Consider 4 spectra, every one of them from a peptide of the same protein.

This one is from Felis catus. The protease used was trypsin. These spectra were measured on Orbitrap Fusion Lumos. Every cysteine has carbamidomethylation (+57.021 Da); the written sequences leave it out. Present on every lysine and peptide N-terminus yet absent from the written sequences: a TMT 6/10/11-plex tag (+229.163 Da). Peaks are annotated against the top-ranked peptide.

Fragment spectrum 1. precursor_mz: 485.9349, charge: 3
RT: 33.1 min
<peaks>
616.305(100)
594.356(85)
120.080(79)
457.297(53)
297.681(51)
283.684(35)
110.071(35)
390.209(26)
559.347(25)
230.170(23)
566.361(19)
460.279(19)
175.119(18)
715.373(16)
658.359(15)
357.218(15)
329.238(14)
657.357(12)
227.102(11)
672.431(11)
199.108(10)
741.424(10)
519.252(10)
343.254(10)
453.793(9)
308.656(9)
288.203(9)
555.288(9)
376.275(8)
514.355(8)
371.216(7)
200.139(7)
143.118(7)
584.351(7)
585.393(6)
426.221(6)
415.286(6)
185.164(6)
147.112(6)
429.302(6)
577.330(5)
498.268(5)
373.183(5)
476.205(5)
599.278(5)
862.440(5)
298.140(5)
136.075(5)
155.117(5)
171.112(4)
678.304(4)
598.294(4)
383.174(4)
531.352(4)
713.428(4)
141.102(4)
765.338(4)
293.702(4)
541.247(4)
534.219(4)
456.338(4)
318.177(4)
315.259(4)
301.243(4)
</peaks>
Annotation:
110.071 Imm-H
120.080 Imm-F
175.119 y1
199.108 internal-PE-28
227.102 internal-PE
230.170 whole tag
297.681 b3(2+)
298.140 internal-PEA
308.656 y6(2+)
315.259 a1
343.254 b1
371.216 b4(2+)
373.183 y4-17
390.209 y4
429.302 a2
457.297 b2
519.252 y5
566.361 a3
577.330 b3-17
594.356 b3
598.294 y6-18
599.278 y6-17
616.305 y6
713.428 a4
715.373 y7
741.424 b4
862.440 y8
Plausible peptides:
  LNHFVPEAGSR	firm

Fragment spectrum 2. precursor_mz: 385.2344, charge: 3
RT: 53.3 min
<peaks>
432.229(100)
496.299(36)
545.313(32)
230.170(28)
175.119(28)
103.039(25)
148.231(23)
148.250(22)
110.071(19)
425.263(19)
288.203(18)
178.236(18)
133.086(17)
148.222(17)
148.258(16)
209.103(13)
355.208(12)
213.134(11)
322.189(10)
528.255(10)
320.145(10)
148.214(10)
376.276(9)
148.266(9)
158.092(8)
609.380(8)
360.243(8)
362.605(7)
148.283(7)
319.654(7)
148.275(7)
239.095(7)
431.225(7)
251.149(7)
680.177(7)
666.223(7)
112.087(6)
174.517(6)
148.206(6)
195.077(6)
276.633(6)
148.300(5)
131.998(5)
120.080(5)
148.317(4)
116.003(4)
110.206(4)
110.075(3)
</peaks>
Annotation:
110.071 Imm-H
112.087 Imm-R-17
158.092 y1-17
175.119 y1
209.103 internal-AH
213.134 y3(2+)
230.170 whole tag
251.149 internal-HL
288.203 y2
322.189 internal-LAH
425.263 y3
432.229 b2
496.299 y4
545.313 b3
609.380 y5
Plausible peptides:
  SDLLAHLR	firm

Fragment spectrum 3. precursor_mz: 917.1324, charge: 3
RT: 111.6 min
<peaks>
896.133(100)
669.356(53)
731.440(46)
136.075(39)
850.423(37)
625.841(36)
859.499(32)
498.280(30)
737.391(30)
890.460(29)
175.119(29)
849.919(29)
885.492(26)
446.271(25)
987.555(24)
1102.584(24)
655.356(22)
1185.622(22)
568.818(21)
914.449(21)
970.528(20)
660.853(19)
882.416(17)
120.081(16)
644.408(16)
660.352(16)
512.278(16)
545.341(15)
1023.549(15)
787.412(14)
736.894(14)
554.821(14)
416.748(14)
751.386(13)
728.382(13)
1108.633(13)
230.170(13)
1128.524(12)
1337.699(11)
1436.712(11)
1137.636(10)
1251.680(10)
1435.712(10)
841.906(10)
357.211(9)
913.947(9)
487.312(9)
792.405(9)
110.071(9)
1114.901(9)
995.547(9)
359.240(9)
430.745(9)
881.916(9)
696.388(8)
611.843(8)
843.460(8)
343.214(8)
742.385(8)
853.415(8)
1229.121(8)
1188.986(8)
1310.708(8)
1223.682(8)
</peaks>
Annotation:
120.081 Imm-F
136.075 Imm-Y
175.119 y1
230.170 whole tag
357.211 b4(2+)
359.240 y3
430.745 b5(2+)
446.271 y4
512.278 b6(2+)
545.341 y5
568.818 b7(2+)
625.841 b8(2+)
644.408 y6
660.352 b9-18(2+)
660.853 b9-18(2+)+i
669.356 b9(2+)
696.388 b4-17
731.440 y7
843.460 b5-17
859.499 y8
881.916 b12(2+)
882.416 b12(2+)+i
970.528 y9-17
987.555 y9
995.547 a6
1023.549 b6
1102.584 y10
1185.622 y11-64
1337.699 b9
1435.712 y13-64
1436.712 y13-64+i
Plausible peptides:
  TRPEFYLNSYM(+15.99)DQQSVVSAIR	firm

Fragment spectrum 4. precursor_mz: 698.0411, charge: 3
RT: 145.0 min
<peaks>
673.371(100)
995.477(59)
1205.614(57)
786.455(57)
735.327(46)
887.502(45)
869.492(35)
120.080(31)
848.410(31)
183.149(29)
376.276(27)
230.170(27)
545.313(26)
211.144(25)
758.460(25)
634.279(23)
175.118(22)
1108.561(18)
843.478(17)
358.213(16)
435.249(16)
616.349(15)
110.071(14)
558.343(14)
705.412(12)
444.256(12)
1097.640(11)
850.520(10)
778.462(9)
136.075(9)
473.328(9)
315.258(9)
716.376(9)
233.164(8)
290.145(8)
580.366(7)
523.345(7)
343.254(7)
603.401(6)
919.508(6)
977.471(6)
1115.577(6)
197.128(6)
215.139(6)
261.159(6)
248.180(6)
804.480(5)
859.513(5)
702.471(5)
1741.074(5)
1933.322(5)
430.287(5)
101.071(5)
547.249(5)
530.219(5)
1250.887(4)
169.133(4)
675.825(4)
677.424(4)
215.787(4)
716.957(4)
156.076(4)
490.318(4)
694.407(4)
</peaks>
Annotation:
101.071 Imm-Q
120.080 Imm-F
175.118 y1
183.149 internal-PL-28
197.128 internal-IT-18
211.144 internal-PL
215.139 internal-IT
230.170 whole tag
233.164 internal-LF-28
261.159 internal-LF
290.145 y2
315.258 a1
343.254 b1
358.213 internal-PLF
430.287 b2
530.219 y4-17
545.313 b3
547.249 y4
616.349 b4
634.279 y5
673.371 b5
735.327 y6
758.460 a6
786.455 b6
848.410 y7
859.513 a7
869.492 b7-18
887.502 b7
977.471 y8-18
995.477 y8
1097.640 b9
1108.561 y9
1205.614 y10
Plausible peptides:
  LSDAGITPLFLTSQEDR	firm

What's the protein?
Collagen type VI alpha 3 chain (COL6A3, A0ABI7X184).